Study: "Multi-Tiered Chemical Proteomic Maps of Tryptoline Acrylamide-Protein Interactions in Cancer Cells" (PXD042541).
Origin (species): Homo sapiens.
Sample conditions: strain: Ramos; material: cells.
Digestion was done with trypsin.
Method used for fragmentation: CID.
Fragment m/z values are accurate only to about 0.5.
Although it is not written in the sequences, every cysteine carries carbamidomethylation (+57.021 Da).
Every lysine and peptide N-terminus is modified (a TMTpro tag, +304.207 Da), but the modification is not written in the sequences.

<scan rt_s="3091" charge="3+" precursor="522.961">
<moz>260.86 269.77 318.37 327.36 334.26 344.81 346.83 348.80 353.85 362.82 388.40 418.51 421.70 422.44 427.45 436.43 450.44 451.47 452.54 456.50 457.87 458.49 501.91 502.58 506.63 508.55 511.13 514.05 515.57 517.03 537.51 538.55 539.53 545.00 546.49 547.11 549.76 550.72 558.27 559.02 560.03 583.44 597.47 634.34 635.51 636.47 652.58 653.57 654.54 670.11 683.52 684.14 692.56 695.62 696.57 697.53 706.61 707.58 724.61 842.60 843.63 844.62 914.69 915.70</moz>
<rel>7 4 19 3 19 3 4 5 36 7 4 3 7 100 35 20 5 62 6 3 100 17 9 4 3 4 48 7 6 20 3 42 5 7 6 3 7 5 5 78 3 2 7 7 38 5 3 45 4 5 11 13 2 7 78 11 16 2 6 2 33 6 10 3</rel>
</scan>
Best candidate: EYVFADSK
ID confidence: 0.99
PTMs: only the fixed ones
Molecular formula: C60[13C]14H113N11[15N]4O21
Theoretical neutral mass: 1565.8587 Da
Cleavages seen: 6 of 7
From protein: Phosphatidylinositol 3,4,5-trisphosphate 5-phosphatase 1 (INPP5D, Q92835)
Protein's organism: Homo sapiens
Neutral mass: 1565.861 Da
Stretches of unproven order: E1-Y2
Matched peaks: 362.82: y4++, 422.44: b4++, 436.43: y5++, 451.47: y1+, 452.54: y1+ isotope, 457.87: b5++, 517.03: parent-H2O+++, 538.55: y2+, 539.53: y2+ isotope, 559.02: b7++, 597.47: b2+, 635.51: y3-H2O+, 653.57: y3+, 654.54: y3+ isotope, 696.57: b3+, 697.53: b3+ isotope, 706.61: y4-H2O+, 724.61: y4+, 843.63: b4+, 844.62: b4+ isotope, 914.69: b5+, 915.70: b5+ isotope